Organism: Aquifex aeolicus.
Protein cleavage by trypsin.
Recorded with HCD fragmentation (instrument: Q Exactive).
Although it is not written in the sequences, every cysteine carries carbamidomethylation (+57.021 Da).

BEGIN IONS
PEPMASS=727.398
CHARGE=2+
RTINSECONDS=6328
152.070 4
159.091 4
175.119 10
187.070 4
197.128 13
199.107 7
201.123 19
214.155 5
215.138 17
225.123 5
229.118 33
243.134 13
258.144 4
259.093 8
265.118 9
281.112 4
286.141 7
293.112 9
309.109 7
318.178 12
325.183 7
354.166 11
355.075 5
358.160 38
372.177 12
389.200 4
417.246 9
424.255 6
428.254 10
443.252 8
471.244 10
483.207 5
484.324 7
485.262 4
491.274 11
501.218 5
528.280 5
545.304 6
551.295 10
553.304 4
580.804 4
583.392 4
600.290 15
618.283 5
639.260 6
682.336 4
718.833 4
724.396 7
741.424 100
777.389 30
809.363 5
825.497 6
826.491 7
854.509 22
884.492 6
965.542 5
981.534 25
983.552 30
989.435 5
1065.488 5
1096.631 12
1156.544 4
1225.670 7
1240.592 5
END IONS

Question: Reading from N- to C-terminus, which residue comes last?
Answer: Residue: lysine (K).

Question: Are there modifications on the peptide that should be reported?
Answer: None.

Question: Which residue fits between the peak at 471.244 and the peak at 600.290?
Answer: Between the peaks lies a gap of 129.046, matching glutamate (E), for which the residue mass is 129.043.

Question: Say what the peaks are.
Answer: 318.178 y3+; 417.246 y4+; 545.304 y5+; 741.424 y7+; 854.509 y8+; 983.552 y9+; 1096.631 y10+; 1225.670 y11+; 229.118 b2+; 358.160 b3+; 471.244 b4+; 600.290 b5+; 528.280 y5-NH3+; 724.396 y7-NH3+; 965.542 y9-H2O+; 201.123 a2+; 443.252 a4+; 197.128 int. PV; 215.138 int. EI-CO; 225.123 int. EI-H2O; 243.134 int. EI; 259.093 int. EE; 354.166 int. EEI-H2O; 372.177 int. EEI; 424.255 int. PVQV; 485.262 int. EIEI; 501.218 int. EEIE

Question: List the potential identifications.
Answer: VEEIEIPVQVNGK [0.99]

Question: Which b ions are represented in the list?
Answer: b2, b3, b4 and b5.

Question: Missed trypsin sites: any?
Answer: Missed sites: 0.

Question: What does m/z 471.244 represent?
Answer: m/z 471.244 is identified as b4+, representing the first 4 residues (VEEI), charge 1+.